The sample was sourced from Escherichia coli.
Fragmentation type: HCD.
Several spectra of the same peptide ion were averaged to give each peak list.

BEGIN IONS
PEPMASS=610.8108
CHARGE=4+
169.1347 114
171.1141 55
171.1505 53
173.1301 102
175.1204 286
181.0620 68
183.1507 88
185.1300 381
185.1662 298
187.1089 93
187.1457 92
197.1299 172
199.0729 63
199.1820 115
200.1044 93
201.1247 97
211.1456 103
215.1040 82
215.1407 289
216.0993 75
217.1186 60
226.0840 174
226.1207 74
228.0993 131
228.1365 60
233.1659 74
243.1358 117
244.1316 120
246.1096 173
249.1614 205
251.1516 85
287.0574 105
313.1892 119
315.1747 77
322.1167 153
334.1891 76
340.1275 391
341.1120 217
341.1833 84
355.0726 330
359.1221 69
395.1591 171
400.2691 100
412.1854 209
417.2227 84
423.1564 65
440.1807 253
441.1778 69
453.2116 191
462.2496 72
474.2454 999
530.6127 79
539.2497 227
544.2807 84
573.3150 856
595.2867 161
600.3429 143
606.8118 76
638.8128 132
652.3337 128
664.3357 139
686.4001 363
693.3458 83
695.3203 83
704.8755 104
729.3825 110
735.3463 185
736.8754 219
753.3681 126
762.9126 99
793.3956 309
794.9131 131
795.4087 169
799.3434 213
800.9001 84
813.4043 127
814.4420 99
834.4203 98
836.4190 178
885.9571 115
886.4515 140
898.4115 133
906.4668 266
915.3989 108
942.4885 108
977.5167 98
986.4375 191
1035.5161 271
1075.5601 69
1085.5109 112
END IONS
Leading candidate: ENDVVLVAGKGHEDYQIVGNQR (almost certain)
Mods: none
Chemical formula: C104H166N32O36
Monoisotopic mass: 2439.2142 Da
Matched intensity: 32%
Protein: UDP-N-acetylmuramoyl-L-alanyl-D-glutamate--2,6-diaminopimelate ligase (murE, P22188)
Protein positions: 457-478
Order not shown by the fragments: E1-D3, G9-D14, Y15-Q16, N20-Q21
Fragment matches:
y1	175.1204
a2	216.0993
b2-H2O	226.0840
internal VAG	228.1365
b3-H2O	341.1120
b3	359.1221
y3	417.2227
b4-H2O	440.1807
b4-H2O 13C	441.1778
y4	474.2454
b5-H2O	539.2497
y5	573.3150
b6-H2O	652.3337
y6	686.4001
y14²⁺	800.9001
y15²⁺	836.4190
y16²⁺	885.9571
y16²⁺ 13C	886.4515
y17²⁺	942.4885
y8	977.5167